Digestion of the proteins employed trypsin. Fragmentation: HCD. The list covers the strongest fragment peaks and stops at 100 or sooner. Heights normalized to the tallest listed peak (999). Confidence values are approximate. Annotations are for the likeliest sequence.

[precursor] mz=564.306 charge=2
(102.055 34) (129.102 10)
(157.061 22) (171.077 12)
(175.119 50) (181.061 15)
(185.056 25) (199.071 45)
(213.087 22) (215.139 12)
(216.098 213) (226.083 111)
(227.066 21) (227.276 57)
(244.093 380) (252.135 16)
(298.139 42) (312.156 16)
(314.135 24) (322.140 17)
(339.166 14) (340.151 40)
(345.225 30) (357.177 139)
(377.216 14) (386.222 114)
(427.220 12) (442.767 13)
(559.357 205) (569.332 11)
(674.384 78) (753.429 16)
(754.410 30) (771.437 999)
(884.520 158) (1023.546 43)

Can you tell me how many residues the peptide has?
Number of residues: 10.

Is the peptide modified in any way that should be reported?
None to report.

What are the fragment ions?
175.12	y1
345.23	y3
559.36	y5
674.38	y6
771.44	y7
386.22	y7++
884.52	y8
442.77	y8++
244.09	b2
357.18	b3
753.43	y7-H2O
754.41	y7-NH3
377.22	y7-H2O++
226.08	b2-H2O
227.07	b2-NH3
339.17	b3-H2O
340.15	b3-NH3
216.10	a2
213.09	int PD
215.14	int TL
314.14	int PDT
427.22	int LPDT
102.06	immonium E

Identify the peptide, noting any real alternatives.
NELPDTLGLR
Estimated confidence: 0.99